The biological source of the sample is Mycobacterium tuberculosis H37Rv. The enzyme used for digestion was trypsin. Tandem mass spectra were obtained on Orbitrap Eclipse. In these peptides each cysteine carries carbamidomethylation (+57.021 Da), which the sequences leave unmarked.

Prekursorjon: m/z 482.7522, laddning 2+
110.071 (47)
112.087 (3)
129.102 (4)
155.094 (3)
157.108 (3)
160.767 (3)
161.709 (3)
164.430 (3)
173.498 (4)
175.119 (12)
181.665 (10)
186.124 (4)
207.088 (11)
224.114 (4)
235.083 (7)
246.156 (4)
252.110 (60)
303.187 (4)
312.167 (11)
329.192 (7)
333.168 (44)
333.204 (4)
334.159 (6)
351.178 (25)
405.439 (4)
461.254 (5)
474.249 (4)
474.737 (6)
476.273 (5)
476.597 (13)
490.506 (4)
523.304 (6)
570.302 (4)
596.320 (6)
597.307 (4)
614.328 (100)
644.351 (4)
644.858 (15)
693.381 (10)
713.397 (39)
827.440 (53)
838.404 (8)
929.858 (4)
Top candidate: HNVPSTPGR
Est. probability: 99%
Could also be: -
Modified residues: none; Error: +1.3 ppm; Matched intensity: 73%; Bond coverage: 5 of 8; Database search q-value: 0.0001; From protein: Succinate--CoA ligase [ADP-forming] subunit beta (sucC, P9WGC5); Protein's organism: Mycobacterium tuberculosis; Residues whose order the peaks leave open: P4-T6, P7-G8
Labelled peaks:
* 110.07 = Imm-H
* 112.09 = Imm-R-NH3
* 157.11 = y1-H2O
* 175.12 = y1
* 224.11 = a2
* 235.08 = b2-NH3
* 252.11 = b2
* 312.17 = y3-NH3
* 329.19 = y3
* 333.17 = b3-H2O
* 351.18 = b3
* 596.32 = y6-H2O
* 597.31 = y6-NH3
* 614.33 = y6
* 713.40 = y7
* 827.44 = y8